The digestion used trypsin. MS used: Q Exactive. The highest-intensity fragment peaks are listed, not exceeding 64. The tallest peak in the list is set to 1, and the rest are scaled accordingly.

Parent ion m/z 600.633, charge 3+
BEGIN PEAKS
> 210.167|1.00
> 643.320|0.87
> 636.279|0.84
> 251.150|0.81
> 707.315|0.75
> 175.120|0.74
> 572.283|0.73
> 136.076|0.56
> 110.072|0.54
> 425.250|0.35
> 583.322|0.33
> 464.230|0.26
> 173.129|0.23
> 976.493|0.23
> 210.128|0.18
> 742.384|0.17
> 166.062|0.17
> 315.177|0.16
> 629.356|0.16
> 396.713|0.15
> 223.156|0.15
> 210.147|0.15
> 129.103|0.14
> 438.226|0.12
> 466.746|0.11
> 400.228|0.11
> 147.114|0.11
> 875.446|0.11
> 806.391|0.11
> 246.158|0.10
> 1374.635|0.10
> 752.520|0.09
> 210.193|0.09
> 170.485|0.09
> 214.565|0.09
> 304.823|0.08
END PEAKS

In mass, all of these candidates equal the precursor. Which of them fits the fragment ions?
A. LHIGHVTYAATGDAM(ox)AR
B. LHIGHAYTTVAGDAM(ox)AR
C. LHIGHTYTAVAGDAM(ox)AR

Answer: B

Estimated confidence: 99%
Annotated peaks: 643.32 y7-CH4SO, 636.28 y6, 251.15 b2, 707.32 y7, 175.12 y1, 572.28 y6-CH4SO, 136.08 Imm-Y, 110.07 Imm-H, 464.23 y4, 976.49 b9-H2O, 742.38 y8-CH4SO, 315.18 b6^2+, 629.36 b6, 396.71 b7^2+, 223.16 a2, 438.23 b8-H2O^2+, 875.45 b8-H2O, 806.39 y8, 246.16 y2